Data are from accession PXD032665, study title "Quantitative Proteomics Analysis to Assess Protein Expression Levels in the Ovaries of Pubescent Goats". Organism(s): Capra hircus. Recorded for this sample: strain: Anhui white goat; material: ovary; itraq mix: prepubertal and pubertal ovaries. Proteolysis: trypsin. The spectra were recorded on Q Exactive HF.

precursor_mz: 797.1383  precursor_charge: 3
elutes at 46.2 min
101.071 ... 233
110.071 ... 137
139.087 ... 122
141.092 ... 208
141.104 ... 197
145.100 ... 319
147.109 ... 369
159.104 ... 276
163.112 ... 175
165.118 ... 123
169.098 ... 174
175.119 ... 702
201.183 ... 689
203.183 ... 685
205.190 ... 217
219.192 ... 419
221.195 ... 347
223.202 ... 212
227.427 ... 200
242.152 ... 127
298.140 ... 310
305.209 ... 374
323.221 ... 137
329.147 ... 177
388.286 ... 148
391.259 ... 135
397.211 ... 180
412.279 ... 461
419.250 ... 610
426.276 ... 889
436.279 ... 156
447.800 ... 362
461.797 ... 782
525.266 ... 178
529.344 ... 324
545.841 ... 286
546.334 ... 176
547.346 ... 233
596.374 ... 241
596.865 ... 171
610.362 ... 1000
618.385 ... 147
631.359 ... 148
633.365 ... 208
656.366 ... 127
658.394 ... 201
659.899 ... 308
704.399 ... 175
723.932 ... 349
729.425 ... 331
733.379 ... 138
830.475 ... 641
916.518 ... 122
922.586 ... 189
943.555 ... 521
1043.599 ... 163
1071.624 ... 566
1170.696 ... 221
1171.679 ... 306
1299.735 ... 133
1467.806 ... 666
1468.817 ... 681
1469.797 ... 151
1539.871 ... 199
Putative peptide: [+304.2054]-NK[+304.2054]APAEVQITAEQLLR, probability 99%
Chemical formula: C91[13C]14H181N29[15N]2O31
Monoisotopic mass: 2388.3950 Da
Bond coverage: 12 of 15
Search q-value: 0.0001
Precursor neutral mass: 2388.393 Da
Annotation: y1 = 175.119, y4 = 529.344, y5 = 658.394, y6 = 729.425, y7 = 830.475, y8 = 943.555, y9 = 1071.624, y10 = 1170.696, y11 = 1299.735, y13 = 1467.806, b1 = 419.250, b2(2+) = 426.276, b3 = 922.586, b3(2+) = 461.797, b5(2+) = 545.841, b6(2+) = 610.362, b7(2+) = 659.899, b8(2+) = 723.932, a1 = 391.259, internal AP = 169.098, internal QI = 242.152, internal PAE = 298.140, internal AEQ = 329.147, internal PAEVQ = 525.266, immonium Q = 101.071, y13 M+1 = 1468.817